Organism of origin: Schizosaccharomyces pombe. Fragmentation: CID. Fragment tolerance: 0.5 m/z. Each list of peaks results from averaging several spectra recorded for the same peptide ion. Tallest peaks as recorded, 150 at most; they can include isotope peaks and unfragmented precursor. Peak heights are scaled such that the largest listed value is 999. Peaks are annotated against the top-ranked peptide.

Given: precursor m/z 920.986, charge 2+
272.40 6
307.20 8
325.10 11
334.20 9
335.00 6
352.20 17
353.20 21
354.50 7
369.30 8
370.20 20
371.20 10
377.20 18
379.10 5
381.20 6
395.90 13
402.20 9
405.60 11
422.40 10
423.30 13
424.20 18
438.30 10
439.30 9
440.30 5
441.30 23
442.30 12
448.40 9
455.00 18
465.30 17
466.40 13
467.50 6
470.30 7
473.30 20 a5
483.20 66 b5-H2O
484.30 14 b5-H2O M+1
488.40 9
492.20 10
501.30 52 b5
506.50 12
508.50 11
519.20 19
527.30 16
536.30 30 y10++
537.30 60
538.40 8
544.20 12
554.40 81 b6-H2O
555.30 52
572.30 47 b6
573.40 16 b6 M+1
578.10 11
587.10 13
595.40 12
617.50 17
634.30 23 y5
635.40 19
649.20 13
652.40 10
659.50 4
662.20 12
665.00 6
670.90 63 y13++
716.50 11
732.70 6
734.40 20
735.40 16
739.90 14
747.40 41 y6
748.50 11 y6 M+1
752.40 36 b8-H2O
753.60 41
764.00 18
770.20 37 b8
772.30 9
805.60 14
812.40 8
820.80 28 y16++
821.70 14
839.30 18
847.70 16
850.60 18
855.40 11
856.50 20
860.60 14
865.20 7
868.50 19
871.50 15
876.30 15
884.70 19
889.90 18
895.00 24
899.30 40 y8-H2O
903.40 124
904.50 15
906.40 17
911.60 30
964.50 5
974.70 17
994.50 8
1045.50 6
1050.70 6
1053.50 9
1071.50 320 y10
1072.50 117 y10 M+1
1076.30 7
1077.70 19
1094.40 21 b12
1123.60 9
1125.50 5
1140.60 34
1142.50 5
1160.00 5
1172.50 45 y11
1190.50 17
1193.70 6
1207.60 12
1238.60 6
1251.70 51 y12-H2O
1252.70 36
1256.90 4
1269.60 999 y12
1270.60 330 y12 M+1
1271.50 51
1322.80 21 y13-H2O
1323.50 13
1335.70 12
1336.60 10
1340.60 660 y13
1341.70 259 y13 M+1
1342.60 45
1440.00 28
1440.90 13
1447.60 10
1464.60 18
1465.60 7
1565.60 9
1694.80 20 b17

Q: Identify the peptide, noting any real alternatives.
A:
* LSNSVAPTPGGILQETEK, probability 99%

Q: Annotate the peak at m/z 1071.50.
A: The ion observed at m/z 1071.50 is y10. It represents the last 10 residues (PGGILQETEK), charge 1+.

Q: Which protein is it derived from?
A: Heme A synthase-mitochondrial ferredoxin fusion protein (etp1, Q10361), residues 75 to 92.

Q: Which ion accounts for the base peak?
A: The peak at m/z 1269.60 is assigned to y12, which represents the last 12 residues (PTPGGILQETEK), charge 1+.